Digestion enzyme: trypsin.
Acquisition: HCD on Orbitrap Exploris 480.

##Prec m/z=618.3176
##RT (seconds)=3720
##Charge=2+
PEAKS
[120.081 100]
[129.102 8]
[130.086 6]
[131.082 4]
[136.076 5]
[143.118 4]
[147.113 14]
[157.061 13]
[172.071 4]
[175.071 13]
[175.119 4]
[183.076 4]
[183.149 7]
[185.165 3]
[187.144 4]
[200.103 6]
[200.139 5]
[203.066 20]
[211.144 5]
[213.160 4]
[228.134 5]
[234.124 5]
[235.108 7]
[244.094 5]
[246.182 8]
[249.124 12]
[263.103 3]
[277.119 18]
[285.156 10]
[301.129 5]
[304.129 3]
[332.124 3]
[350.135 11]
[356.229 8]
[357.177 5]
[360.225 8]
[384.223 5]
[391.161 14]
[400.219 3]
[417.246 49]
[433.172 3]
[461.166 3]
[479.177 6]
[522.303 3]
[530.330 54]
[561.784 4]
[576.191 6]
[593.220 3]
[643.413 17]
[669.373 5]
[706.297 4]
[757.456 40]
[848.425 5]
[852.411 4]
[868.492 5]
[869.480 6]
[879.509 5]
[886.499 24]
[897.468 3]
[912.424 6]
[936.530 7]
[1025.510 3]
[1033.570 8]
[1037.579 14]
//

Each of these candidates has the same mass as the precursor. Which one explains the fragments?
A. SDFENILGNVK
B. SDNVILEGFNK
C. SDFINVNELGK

A = SDFENILGNVK. Matched ions (b and y): 14 for A, 3 for B and 5 for C.

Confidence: high, 99%
Identified fragments:
- 120.081: imm(F)
- 129.102: y(1)-H2O
- 130.086: y(1)-NH3
- 147.113: y(1)
- 172.071: internal-GN
- 175.071: a(2)
- 200.139: internal-NI-CO
- 203.066: b(2)
- 228.134: internal-NI
- 235.108: internal-DF-CO
- 244.094: internal-EN
- 246.182: y(2)
- 249.124: internal-FE-CO
- 263.103: internal-DF
- 277.119: internal-FE
- 285.156: internal-LGN
- 332.124: b(3)-H2O
- 350.135: b(3)
- 357.177: internal-ENI
- 360.225: y(3)
- 384.223: internal-LGNV
- 391.161: internal-FEN
- 400.219: y(4)-NH3
- 417.246: y(4)
- 461.166: b(4)-H2O
- 479.177: b(4)
- 530.330: y(5)
- 576.191: b(5)-NH3
- 593.220: b(5)
- 643.413: y(6)
- 706.297: b(6)
- 757.456: y(7)
- 868.492: y(8)-H2O
- 869.480: y(8)-NH3
- 886.499: y(8)
- 1033.570: y(9)
Apparently also in the isolation window: AQTGPIFLAYR, 2+, precursor 618.84. Ions: y(1) 175.119, b(2) 200.103, y(4) 522.303, y(5) 669.373, y(7) 879.509, y(8) 936.530, y(9) 1037.579